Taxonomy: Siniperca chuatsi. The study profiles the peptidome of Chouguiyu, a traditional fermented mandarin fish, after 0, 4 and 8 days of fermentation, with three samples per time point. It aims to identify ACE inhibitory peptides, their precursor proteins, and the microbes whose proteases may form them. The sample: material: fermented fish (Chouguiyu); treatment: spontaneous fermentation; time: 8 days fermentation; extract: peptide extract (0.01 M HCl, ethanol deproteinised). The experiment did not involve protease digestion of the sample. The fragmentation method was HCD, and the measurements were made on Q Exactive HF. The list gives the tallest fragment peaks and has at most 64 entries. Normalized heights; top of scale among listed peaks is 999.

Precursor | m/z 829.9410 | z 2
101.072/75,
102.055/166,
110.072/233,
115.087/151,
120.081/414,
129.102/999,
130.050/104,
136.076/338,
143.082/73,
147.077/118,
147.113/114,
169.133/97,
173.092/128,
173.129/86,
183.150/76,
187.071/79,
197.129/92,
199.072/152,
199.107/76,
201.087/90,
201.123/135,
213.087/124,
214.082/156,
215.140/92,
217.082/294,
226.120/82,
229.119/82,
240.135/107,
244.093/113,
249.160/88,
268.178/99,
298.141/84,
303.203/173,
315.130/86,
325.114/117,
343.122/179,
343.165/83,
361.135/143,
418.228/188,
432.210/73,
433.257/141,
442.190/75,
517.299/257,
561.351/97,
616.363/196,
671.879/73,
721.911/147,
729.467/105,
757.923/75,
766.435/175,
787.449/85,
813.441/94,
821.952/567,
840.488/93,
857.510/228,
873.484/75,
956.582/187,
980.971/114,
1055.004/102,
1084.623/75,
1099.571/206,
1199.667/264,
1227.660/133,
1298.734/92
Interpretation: GSSEVDQVQLVVDGVK - fairly high, 90%
Molecular formula: C70H119N19O27; Mass error: +9.1 ppm; Explained intensity: 37%; Cleavages seen: 10 of 15; Protein: creatine kinase (C7ASM1); Residues whose order the peaks leave open: G1-E4, Q9-L10, G14-V15
Peak annotations:
imm Q	101.07
imm E	102.06
y1-H2O+	129.10
y1+	147.11
b3-H2O+	214.08
y3+	303.20
b4-H2O+	343.12
b4+	361.14
y4+	418.23
b5-H2O+	442.19
y5+	517.30
y6+	616.36
y8-NH3+	840.49
y8+	857.51
y9+	956.58
y10+	1084.62
y11+	1199.67
y12+	1298.73